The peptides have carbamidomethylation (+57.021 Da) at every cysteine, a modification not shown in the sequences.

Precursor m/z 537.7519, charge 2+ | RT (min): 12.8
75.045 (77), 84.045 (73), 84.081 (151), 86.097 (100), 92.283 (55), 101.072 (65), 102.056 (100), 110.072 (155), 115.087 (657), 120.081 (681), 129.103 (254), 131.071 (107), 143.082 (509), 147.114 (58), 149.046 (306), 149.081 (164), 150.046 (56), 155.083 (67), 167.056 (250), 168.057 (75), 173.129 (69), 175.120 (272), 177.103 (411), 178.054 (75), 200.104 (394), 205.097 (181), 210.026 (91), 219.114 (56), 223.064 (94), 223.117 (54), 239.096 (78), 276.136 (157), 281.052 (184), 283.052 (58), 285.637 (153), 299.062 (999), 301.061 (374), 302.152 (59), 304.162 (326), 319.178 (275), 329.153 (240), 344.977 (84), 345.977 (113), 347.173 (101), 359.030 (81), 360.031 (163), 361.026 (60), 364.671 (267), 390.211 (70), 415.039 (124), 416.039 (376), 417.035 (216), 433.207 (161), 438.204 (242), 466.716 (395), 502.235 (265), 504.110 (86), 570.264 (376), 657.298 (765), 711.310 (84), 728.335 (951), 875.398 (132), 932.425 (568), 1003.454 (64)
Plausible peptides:
1. AAGFASHEER, 99%
Bond coverage: 9 of 9; Neutral mass: 1073.489 Da; Residues the ladder does not order: none
Peak annotations:
ion	m/z
Imm-E-H2O	84.045
Imm-E	102.056
Imm-H	110.072
a2	115.087
Imm-F	120.081
b2	143.082
y1	175.120
GF-CO internal	177.103
b3	200.104
GF internal	205.097
FA internal	219.114
AGF internal	276.136
y2	304.162
a4	319.178
y5++	329.153
b4	347.173
y6++	364.671
y3	433.207
y7++	438.204
y8++	466.716
y9++	502.235
y4	570.264
y5	657.298
y6-NH3	711.310
y6	728.335
y7	875.398
y8	932.425
y9	1003.454

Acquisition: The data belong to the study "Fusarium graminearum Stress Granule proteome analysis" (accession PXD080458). Organism of origin: Fusarium graminearum. Sample details: extract: stress granule-enriched fraction. Cleaved with trypsin. The mass spectrometer was Q Exactive.